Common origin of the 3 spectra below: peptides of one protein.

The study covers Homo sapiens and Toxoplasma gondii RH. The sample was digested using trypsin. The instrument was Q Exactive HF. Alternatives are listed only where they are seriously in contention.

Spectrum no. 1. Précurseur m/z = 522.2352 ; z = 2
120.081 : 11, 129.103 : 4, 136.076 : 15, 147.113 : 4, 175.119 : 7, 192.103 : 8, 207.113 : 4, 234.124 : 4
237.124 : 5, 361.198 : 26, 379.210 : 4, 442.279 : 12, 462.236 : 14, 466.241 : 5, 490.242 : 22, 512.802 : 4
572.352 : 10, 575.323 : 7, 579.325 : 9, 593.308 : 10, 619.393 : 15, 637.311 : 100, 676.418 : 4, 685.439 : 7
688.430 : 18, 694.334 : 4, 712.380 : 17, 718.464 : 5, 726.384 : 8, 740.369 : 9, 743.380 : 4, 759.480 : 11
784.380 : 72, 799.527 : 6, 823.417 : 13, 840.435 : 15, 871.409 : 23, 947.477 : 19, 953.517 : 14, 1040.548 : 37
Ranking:
- DGSFFEWR (high, 99%)
Peak identities:
120.081 : 11 <F immonium>, 129.103 : 4 <?>, 136.076 : 15 <?>, 147.113 : 4 <?>, 175.119 : 7 <y1>, 192.103 : 8 <?>, 207.113 : 4 <?>, 234.124 : 4 <?>
237.124 : 5 <?>, 361.198 : 26 <y2>, 379.210 : 4 <?>, 442.279 : 12 <?>, 462.236 : 14 <?>, 466.241 : 5 <?>, 490.242 : 22 <y3>, 512.802 : 4 <?>
572.352 : 10 <?>, 575.323 : 7 <?>, 579.325 : 9 <?>, 593.308 : 10 <?>, 619.393 : 15 <?>, 637.311 : 100 <y4>, 676.418 : 4 <?>, 685.439 : 7 <?>
688.430 : 18 <?>, 694.334 : 4 <?>, 712.380 : 17 <?>, 718.464 : 5 <?>, 726.384 : 8 <?>, 740.369 : 9 <?>, 743.380 : 4 <?>, 759.480 : 11 <?>
784.380 : 72 <y5>, 799.527 : 6 <?>, 823.417 : 13 <?>, 840.435 : 15 <?>, 871.409 : 23 <y6>, 947.477 : 19 <?>, 953.517 : 14 <?>, 1040.548 : 37 <?>
Probably co-isolated: YTNFSLQHIWEK (3+), giving y1 147.113, y3 462.236, y4 575.323, y5 712.380, y6 840.435, y7 953.517, y8 1040.548

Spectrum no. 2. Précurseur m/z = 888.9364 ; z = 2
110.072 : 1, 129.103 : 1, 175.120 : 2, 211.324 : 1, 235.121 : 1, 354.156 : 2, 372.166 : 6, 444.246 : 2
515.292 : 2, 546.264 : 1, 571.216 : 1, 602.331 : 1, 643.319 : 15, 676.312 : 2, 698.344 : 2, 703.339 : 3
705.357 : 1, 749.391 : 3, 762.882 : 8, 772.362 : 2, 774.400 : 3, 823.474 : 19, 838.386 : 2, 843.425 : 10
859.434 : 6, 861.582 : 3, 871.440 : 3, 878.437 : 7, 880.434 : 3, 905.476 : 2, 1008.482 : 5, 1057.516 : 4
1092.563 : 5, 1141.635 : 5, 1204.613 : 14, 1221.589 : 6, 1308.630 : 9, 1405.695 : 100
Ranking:
- YAHPSETIEFGGALER (high, 99%)
Peak identities:
110.072 : 1 <H immonium>, 129.103 : 1 <?>, 175.120 : 2 <y1>, 211.324 : 1 <?>, 235.121 : 1 <int. HP>, 354.156 : 2 <b3-H2O>, 372.166 : 6 <b3>, 444.246 : 2 <?>
515.292 : 2 <?>, 546.264 : 1 <?>, 571.216 : 1 <?>, 602.331 : 1 <y6>, 643.319 : 15 <?>, 676.312 : 2 <?>, 698.344 : 2 <?>, 703.339 : 3 <y13(2+)>
705.357 : 1 <?>, 749.391 : 3 <y7>, 762.882 : 8 <y14-H2O(2+)>, 772.362 : 2 <?>, 774.400 : 3 <?>, 823.474 : 19 <?>, 838.386 : 2 <?>, 843.425 : 10 <?>
859.434 : 6 <?>, 861.582 : 3 <?>, 871.440 : 3 <?>, 878.437 : 7 <y8>, 880.434 : 3 <prec-NH3(2+)>, 905.476 : 2 <?>, 1008.482 : 5 <?>, 1057.516 : 4 <?>
1092.563 : 5 <y10>, 1141.635 : 5 <?>, 1204.613 : 14 <?>, 1221.589 : 6 <y11>, 1308.630 : 9 <y12>, 1405.695 : 100 <y13>

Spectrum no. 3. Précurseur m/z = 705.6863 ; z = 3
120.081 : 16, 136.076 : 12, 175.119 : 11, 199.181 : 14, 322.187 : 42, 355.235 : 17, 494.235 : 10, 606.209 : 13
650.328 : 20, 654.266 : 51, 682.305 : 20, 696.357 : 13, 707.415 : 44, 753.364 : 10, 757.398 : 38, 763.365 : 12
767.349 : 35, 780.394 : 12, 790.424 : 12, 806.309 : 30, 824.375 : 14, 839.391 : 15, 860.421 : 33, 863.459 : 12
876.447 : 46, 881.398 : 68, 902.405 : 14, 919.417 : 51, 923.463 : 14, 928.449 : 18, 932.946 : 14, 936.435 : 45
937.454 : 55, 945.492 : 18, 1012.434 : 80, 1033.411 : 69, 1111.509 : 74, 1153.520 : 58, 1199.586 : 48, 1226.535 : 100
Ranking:
- IIQLLGNHDVMNIC(+57.02)GDFR (high, 99%)
Peak identities:
120.081 : 16 <F immonium>, 136.076 : 12 <?>, 175.119 : 11 <y1>, 199.181 : 14 <a2>, 322.187 : 42 <y2>, 355.235 : 17 <b3>, 494.235 : 10 <y4>, 606.209 : 13 <?>
650.328 : 20 <?>, 654.266 : 51 <y5>, 682.305 : 20 <y11(2+)>, 696.357 : 13 <?>, 707.415 : 44 <?>, 753.364 : 10 <?>, 757.398 : 38 <?>, 763.365 : 12 <?>
767.349 : 35 <y6>, 780.394 : 12 <?>, 790.424 : 12 <?>, 806.309 : 30 <?>, 824.375 : 14 <y14(2+)>, 839.391 : 15 <?>, 860.421 : 33 <?>, 863.459 : 12 <?>
876.447 : 46 <?>, 881.398 : 68 <y7>, 902.405 : 14 <?>, 919.417 : 51 <?>, 923.463 : 14 <?>, 928.449 : 18 <?>, 932.946 : 14 <?>, 936.435 : 45 <y16-NH3(2+)>
937.454 : 55 <?>, 945.492 : 18 <?>, 1012.434 : 80 <y8>, 1033.411 : 69 <?>, 1111.509 : 74 <y9>, 1153.520 : 58 <?>, 1199.586 : 48 <?>, 1226.535 : 100 <y10>

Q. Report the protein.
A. Ser/Thr phosphatase family protein (BN1205_058110, B9PX19, Toxoplasma gondii).

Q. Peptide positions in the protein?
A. IIQLLGNHDVMNICGDFR (167-184), YAHPSETIEFGGALER (185-200), DGSFFEWR (356-363).

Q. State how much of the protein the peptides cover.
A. Sequence coverage is 10% (42 of 420 residues).